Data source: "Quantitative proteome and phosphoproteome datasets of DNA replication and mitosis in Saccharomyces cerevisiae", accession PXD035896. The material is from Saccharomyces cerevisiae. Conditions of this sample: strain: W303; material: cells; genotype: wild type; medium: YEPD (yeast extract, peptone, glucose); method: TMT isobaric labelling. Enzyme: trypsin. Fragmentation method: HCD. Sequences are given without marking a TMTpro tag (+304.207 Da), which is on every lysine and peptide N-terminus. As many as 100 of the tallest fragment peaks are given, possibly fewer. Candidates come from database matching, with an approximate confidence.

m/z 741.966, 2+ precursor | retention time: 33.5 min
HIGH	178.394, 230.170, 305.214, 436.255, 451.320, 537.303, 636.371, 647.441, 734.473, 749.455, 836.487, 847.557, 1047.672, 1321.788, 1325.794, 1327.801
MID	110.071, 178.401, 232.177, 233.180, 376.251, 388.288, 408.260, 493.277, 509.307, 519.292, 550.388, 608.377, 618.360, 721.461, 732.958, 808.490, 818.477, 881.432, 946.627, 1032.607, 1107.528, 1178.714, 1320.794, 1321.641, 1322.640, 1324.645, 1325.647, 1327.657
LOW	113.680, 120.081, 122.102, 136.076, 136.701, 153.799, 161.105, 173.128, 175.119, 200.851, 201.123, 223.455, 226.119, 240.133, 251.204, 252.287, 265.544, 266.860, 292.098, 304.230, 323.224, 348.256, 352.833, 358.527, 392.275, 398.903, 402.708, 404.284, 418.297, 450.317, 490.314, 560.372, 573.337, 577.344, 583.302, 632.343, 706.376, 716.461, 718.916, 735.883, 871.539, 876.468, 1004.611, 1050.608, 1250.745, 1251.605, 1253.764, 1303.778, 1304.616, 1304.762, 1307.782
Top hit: MTVISPVK [firm, 99%]
PTMs: only the fixed ones
Calculated monoisotopic mass: 1481.9137 Da
Cleavages seen: 7 of 7
Species: Saccharomyces cerevisiae
Measured neutral mass: 1481.917 Da
Fragment assignments:
mz,ion
451.320,y1 +K
550.388,y2 +V
647.441,y3 +P
734.473,y4 +S
847.557,y5 +I
946.627,y6 +V
1047.672,y7 +T
436.255,b1 +M
537.303,b2 +T
636.371,b3 +V
749.455,b4 +I
836.487,b5 +S
1032.607,b7 +PV
716.461,y4-H2O
519.292,b2-H2O
618.360,b3-H2O
818.477,b5-H2O
408.260,a1
509.307,a2
608.377,a3
721.461,a4
808.490,a5
1004.611,a7
732.958,precursor-H2O(2+)
173.128,internal-TV-CO
201.123,internal-TV
305.214,tag ion